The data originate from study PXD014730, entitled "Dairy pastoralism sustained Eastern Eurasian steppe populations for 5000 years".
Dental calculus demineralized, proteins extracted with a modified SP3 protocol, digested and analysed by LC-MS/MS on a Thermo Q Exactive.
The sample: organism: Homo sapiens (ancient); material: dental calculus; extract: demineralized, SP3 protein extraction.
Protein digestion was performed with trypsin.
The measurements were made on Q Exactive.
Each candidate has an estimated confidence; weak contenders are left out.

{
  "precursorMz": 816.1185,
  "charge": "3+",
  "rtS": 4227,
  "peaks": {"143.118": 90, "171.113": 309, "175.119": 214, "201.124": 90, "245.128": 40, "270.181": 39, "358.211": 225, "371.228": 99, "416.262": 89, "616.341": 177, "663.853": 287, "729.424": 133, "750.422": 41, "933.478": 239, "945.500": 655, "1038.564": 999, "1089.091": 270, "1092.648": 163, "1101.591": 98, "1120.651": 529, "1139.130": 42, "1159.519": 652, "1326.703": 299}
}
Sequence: AVVTFVTHPAPVFHLDAAVEGLR, 70%
Neutral mass: 2445.334 Da
Fragment assignments: 175.119 y_1 | 358.211 y_7 2+ | 1326.703 y_12 | 663.853 y_12 2+ | 1038.564 y_19 2+ | 1089.091 y_20 2+ | 171.113 b_2 | 270.181 b_3 | 371.228 b_4 | 143.118 a_2 | 201.124 VT internal